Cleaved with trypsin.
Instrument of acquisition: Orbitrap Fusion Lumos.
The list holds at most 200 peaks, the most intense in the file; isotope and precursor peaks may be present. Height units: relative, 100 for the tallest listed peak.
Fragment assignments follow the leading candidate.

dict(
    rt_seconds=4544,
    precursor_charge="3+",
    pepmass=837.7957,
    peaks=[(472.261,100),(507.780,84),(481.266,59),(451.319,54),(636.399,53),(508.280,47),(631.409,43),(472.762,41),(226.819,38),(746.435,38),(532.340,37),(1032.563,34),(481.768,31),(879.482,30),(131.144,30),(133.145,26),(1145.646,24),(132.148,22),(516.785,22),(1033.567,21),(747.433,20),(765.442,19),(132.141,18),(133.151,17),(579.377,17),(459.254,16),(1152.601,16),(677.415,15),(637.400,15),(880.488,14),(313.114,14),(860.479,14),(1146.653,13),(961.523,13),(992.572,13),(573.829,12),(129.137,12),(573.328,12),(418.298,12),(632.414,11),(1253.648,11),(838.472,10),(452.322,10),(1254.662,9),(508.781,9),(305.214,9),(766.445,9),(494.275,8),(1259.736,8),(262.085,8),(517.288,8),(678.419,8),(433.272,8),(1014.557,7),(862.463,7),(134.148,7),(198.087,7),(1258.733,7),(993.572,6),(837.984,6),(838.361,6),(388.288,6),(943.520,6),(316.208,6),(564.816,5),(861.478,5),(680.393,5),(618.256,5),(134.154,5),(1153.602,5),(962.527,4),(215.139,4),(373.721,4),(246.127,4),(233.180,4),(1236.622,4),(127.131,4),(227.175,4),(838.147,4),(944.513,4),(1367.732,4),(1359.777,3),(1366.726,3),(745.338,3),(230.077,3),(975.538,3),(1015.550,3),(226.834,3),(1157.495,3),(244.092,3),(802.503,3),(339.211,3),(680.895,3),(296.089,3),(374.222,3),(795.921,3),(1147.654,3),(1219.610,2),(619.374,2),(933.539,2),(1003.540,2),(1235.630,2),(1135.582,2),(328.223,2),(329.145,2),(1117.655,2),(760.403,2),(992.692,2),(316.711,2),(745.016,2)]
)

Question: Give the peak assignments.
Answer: 451.319 y1, 579.377 y2, 636.399 y3, 765.442 y4, 879.482 y5, 992.572 y6, 1152.601 y7, 1253.648 y8, 1366.726 y9, 433.272 b2, 532.340 b3, 631.409 b4, 746.435 b5, 860.479 b6, 961.523 b7, 1032.563 b8, 1145.646 b9, 1258.733 b10, 1359.777 b11, 619.374 y3-NH3, 747.433 y4-H2O, 862.463 y5-NH3, 975.538 y6-NH3, 1135.582 y7-NH3, 1235.630 y8-H2O, 1236.622 y8-NH3, 943.520 b7-H2O, 1014.557 b8-H2O, 1117.655 a9, 215.139 int(LT), 227.175 int(LL), 230.077 int(DN), 244.092 int(NE), 262.085 int(TC(+57.02)), 328.223 int(LLT), 329.145 int(VDN), 305.214 whole tag, 127.131 reporter, 129.137 reporter, 131.144 reporter, 132.141 reporter, 132.148 reporter, 133.145 reporter, 133.151 reporter, 134.148 reporter, 134.154 reporter, 452.322 y1 isotope, 632.414 b4 isotope, 637.400 y3 isotope, 766.445 y4 isotope, 861.478 b6 isotope, 880.488 y5 isotope, 962.527 b7 isotope, 993.572 y6 isotope, 1033.567 b8 isotope, 1146.653 b9 isotope, 1147.654 b9 2nd isotope, 1153.602 y7 isotope, 1254.662 y8 isotope, 1259.736 b10 isotope, 1367.732 y9 isotope

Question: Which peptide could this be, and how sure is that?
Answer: (+304.21)-GAVVDNTALLTC(+57.02)LNEGQK(+304.21)
Estimated probability: 0.99

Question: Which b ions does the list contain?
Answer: b2, b3, b4, b5, b6, b7, b8, b9, b10 and b11.

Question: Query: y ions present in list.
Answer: y1, y2, y3, y4, y5, y6, y7, y8 and y9.

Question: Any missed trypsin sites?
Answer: Missed cleavages: none.